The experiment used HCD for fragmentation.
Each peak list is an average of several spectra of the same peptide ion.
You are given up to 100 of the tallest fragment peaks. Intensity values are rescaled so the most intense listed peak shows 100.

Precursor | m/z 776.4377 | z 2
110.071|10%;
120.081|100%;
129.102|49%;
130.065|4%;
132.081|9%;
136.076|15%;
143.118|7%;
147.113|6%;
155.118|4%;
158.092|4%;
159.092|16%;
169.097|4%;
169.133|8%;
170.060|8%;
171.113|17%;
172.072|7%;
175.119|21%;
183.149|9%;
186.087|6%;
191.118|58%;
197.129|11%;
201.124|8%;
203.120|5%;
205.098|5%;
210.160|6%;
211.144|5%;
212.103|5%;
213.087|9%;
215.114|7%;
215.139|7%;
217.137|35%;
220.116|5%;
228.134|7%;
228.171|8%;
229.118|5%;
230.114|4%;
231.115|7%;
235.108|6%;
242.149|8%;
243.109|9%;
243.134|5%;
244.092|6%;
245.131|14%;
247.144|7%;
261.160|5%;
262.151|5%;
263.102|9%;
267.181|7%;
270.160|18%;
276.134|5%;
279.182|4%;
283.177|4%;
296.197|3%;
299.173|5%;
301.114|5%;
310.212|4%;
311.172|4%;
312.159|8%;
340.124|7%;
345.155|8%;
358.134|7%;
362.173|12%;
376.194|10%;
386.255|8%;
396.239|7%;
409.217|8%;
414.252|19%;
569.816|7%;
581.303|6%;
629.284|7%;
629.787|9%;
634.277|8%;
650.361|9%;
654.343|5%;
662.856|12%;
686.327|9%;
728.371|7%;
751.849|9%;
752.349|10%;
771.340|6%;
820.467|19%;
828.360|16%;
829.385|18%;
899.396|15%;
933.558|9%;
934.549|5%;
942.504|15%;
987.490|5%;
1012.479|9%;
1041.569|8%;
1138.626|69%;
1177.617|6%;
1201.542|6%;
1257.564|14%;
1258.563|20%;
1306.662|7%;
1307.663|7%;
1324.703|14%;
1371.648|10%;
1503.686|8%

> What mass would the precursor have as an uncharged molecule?
M = (m/z − 1.00728) × 2 = 1550.861 Da.

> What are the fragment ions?
175.12 y1 | 262.15 y2 | 581.30 y5 | 728.37 y6 | 942.50 y8 | 1041.57 y9 | 1138.63 y10 | 569.82 y10^2 | 1324.70 y11 | 662.86 y11^2 | 228.17 b2 | 414.25 b3 | 158.09 y1-17 | 654.34 y11-17^2 | 210.16 b2-18 | 211.14 b2-17 | 396.24 b3-18 | 386.26 a3 | 310.21 int. PVL | 120.08 imm. F | 159.09 imm. W

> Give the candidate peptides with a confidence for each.
KVWPVLTFAFTSR (99%)

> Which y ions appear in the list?
y1, y2, y5, y6, y8, y9, y10 and y11.

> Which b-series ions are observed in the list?
b2 and b3.

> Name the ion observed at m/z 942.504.
You are looking at y8 at m/z 942.504, which corresponds to the last 8 residues (LTFAFTSR), charge 1+.